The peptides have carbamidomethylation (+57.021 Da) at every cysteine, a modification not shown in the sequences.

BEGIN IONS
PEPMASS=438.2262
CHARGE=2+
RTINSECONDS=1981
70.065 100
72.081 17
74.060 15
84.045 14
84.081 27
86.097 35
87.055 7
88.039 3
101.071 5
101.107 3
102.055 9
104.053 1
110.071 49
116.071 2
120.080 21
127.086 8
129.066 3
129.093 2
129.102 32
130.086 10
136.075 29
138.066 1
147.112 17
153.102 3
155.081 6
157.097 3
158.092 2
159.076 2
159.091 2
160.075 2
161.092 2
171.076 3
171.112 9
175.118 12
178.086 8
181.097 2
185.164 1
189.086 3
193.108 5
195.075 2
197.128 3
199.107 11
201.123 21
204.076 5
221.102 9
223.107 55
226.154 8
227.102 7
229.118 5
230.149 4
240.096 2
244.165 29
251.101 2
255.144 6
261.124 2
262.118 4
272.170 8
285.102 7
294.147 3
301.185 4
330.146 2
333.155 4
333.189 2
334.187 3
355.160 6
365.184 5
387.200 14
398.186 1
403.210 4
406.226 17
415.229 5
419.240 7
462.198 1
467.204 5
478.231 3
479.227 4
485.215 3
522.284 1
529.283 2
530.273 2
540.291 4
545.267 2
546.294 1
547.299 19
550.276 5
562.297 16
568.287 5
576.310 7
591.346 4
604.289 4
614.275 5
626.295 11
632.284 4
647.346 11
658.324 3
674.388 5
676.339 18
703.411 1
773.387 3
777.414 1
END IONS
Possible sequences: {"HM(+15.99)LSFPK": "fair", "TPEQFPR as its M+1 isotope": "speculative"}
Another sequence also explains some of the peaks.
Identified fragments, assuming the first: imm(P) = 70.07 | imm(K-NH3) = 84.08 | imm(L/I) = 86.10 | imm(K) = 101.11 | imm(M) = 104.05 | imm(H) = 110.07 | imm(F) = 120.08 | y1-H2O = 129.10 | y1-NH3 = 130.09 | y1 = 147.11 | b2-CH4SO = 221.10 | y2-H2O = 226.15 | y2 = 244.17 | b2 = 285.10 | b3-CH4SO = 334.19 | b3 = 398.19 | precursor-CH4SO++ = 406.23 | b4-H2O = 467.20 | b4 = 485.22 | b5-CH4SO = 568.29 | y5 = 591.35 | a5 = 604.29 | b5-H2O = 614.28 | b5 = 632.28 | y6-CH4SO = 674.39

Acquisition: Organism: Mytilus edulis. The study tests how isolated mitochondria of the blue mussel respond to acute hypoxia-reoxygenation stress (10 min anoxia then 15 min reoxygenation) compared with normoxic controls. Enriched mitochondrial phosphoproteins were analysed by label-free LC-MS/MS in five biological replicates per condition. Experimental condition: material: digestive gland mitochondria; extract: phosphoprotein enrichment; treatment: hypoxia-reoxygenation (10 min anoxia, 15 min reoxygenation). Digestion of the proteins employed trypsin. Source instrument: Q Exactive.